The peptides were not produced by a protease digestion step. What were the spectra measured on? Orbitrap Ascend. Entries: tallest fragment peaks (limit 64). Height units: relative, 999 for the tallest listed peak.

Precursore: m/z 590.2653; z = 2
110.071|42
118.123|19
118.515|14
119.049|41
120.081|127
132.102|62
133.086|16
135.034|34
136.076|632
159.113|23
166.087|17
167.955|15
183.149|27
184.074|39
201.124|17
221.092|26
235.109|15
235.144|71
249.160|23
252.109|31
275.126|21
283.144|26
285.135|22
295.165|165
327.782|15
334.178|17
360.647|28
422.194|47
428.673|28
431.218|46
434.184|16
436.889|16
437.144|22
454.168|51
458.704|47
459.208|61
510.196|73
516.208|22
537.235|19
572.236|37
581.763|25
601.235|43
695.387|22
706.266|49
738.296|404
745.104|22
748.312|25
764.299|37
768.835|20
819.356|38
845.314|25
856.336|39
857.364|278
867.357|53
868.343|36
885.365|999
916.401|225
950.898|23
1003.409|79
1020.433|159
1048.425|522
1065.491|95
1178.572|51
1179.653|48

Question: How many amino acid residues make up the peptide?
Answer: The peptide has 9 residues.

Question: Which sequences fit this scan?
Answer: FHHNSDFYI
Conf.: probable, 95%

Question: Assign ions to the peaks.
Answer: {"132.102": "y1", "295.165": "y2", "285.135": "b2", "422.194": "b3", "738.296": "b6", "885.365": "b7", "1048.425": "b8", "360.647": "b6-H2O²⁺", "867.357": "b7-H2O", "868.343": "b7-NH3", "434.184": "b7-H2O²⁺", "516.208": "b8-NH3²⁺", "857.364": "a7", "1020.433": "a8", "252.109": "internal HN", "275.126": "internal HH", "454.168": "internal HNSD", "110.071": "imm. H", "120.081": "imm. F", "136.076": "imm. Y"}

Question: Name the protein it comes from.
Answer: Low affinity immunoglobulin gamma Fc region receptor III-A (FCGR3A, P08637), residues 151 to 159.

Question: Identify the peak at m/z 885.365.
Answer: m/z: 885.365 | Ion: b7 | Description: the first 7 residues (FHHNSDF), charge 1+

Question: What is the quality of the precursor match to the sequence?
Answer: The calculated m/z is 590.2645, so the error is +1.3 ppm.